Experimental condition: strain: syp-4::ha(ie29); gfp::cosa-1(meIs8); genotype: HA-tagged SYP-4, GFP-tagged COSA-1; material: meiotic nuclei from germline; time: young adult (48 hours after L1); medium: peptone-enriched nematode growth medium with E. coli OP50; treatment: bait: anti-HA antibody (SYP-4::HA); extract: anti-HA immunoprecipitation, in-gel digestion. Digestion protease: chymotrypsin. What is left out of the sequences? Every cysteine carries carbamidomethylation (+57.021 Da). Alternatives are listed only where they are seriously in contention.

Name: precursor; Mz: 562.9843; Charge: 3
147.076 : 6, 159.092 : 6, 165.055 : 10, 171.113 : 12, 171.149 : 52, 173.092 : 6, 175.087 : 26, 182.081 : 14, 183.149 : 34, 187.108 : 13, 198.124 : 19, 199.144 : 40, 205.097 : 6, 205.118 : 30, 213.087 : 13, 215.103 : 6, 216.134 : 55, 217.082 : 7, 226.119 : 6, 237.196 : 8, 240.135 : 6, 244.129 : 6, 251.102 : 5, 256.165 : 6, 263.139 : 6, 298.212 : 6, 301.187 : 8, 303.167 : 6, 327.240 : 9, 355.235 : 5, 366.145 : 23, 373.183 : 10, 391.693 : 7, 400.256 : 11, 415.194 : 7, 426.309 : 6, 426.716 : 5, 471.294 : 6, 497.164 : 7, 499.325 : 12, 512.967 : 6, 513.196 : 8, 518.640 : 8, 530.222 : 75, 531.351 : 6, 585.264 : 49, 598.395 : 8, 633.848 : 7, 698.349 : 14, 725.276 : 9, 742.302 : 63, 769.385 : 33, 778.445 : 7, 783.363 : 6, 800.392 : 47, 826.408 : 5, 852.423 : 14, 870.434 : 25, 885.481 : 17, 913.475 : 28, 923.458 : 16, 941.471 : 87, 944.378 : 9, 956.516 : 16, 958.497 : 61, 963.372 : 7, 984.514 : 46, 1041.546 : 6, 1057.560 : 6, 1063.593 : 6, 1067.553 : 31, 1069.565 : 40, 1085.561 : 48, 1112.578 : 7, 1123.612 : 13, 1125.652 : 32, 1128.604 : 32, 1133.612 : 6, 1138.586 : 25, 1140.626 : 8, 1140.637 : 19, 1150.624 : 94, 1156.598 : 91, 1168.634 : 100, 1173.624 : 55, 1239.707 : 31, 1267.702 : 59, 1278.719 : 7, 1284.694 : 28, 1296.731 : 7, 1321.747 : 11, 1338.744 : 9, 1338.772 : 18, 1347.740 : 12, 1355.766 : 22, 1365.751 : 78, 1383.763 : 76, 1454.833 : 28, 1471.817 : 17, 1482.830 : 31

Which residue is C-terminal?
Residue: serine (S).

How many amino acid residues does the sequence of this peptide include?
It has 16 residues.

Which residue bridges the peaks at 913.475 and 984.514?
The observed gap, 71.039, agrees with the residue mass of alanine (A), 71.037.

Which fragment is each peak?
205.118 is y2; 531.351 is y5; 1471.817 is y14; 216.134 is b2; 303.167 is b3; 800.392 is b7; 913.475 is b8; 984.514 is b9; 1085.561 is b10; 1156.598 is b11; 1284.694 is b12; 1383.763 is b13; 1482.830 is b14; 187.108 is y2-18; 198.124 is b2-18; 783.363 is b7-17; 391.693 is b7-18^2; 1067.553 is b10-18; 1138.586 is b11-18; 633.848 is b12-18^2; 1365.751 is b13-18; 885.481 is a8; 956.516 is a9; 1057.560 is a10; 1128.604 is a11; 1355.766 is a13; 1454.833 is a14; 226.119 is internal ATA-18; 244.129 is internal ATA; 298.212 is internal VVV; 301.187 is internal TAK; 327.240 is internal KVV; 373.183 is internal SER; 400.256 is internal TAKV; 426.309 is internal KVVV

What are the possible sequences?
SKSERPDLATAKVVVS
Chance of being right: 99%
Close rivals: n/a

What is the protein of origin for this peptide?
Probable electron transfer flavoprotein subunit alpha, mitochondrial (F27D4.1, Q93615), residues 206 to 221.

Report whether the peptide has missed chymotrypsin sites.
1 missed, following L8.

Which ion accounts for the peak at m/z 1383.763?
The peak at m/z 1383.763 is the ion b13, which here means the first 13 residues (SKSERPDLATAKV), charge 1+.

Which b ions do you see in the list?
b2, b3, b7, b8, b9, b10, b11, b12, b13 and b14.